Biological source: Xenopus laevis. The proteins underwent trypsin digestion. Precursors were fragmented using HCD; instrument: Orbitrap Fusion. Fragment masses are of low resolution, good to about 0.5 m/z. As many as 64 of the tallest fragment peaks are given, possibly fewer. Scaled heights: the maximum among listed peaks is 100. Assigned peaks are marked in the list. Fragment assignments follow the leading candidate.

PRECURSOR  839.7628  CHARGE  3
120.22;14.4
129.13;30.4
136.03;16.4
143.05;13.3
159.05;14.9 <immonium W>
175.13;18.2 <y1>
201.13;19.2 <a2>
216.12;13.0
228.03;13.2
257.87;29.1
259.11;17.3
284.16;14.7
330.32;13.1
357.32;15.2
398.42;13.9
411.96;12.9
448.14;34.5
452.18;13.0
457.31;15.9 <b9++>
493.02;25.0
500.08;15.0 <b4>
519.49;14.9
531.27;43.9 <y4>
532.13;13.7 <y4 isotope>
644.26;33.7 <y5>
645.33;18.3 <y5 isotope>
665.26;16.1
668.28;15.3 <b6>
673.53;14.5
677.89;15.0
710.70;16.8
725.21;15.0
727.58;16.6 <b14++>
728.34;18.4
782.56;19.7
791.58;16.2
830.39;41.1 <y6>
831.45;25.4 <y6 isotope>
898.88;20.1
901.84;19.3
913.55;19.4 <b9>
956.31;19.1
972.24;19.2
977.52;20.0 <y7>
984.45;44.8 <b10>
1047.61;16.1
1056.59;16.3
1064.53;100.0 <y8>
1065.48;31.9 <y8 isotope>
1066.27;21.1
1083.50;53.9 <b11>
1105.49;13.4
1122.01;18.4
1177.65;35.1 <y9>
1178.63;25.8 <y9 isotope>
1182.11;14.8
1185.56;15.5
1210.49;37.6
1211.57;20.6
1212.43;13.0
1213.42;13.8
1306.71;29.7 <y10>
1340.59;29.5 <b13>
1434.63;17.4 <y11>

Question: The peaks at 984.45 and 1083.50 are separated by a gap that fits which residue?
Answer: The residue mass of valine (V) is 99.07, which matches the gap of 99.05.

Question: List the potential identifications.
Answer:
1. LDRDPASGTAVQEISFWLNLER (confidence 99%)